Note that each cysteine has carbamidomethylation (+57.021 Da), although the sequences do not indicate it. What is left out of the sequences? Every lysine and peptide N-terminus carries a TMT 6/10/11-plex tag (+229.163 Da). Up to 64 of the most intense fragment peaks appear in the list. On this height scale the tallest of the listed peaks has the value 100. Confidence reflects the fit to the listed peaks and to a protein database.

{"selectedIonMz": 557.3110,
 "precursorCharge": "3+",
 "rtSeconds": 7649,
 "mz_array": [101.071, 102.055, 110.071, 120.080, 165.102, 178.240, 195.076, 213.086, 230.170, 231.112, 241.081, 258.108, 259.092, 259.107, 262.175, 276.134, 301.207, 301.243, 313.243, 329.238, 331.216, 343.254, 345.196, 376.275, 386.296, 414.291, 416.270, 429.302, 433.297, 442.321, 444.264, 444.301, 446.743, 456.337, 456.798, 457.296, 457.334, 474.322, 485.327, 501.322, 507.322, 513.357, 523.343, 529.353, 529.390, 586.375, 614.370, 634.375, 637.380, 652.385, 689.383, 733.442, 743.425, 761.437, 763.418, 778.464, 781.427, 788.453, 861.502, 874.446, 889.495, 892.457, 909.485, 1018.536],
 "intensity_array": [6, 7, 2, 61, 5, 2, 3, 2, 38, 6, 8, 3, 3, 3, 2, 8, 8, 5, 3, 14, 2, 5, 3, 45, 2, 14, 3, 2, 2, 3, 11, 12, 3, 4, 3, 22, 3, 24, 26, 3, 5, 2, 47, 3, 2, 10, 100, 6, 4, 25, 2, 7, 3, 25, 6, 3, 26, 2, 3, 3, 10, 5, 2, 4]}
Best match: ALAEFQEEFK (confident)
Modified residues: only the fixed ones; Precursor mass error: -1.0 ppm; Matched intensity: 75%; Backbone bonds with an ion: 9 of 9; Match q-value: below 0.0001; From protein: Tetraspanin (TSPAN8, A0ABI7WRJ1); Protein's organism: Felis catus; Measured neutral mass: 1668.911 Da; Stretches of unproven order: none
Fragment annotation: b4 at 614.370, immonium F at 120.080, y2 at 523.343, y1 at 376.275, whole tag at 230.170, b3 at 485.327, y4 at 781.427, b5 at 761.437, y3 at 652.385, b2 at 414.291, b6 at 889.495, a4 at 586.375, FQ internal at 276.134, EE-H2O internal at 241.081, b1 at 301.207, a5 at 733.442, immonium E at 102.055, immonium Q at 101.071, y4-H2O at 763.418, y3-H2O at 634.375, y5-NH3 at 892.457, b7 at 1018.536, b5-H2O at 743.425, a3 at 457.334, QE internal at 258.108, a6 at 861.502, EE internal at 259.092, a2 at 386.296, y2 2+ at 262.175, y5 at 909.485

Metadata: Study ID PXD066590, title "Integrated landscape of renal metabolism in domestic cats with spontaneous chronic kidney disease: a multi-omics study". Sample: Felis catus. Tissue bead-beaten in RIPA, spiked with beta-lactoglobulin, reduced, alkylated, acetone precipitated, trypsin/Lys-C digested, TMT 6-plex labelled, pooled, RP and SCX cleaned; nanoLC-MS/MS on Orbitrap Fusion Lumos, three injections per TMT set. The sample: material: kidney cortex. Digested with trypsin. MS instrument: Orbitrap Fusion Lumos.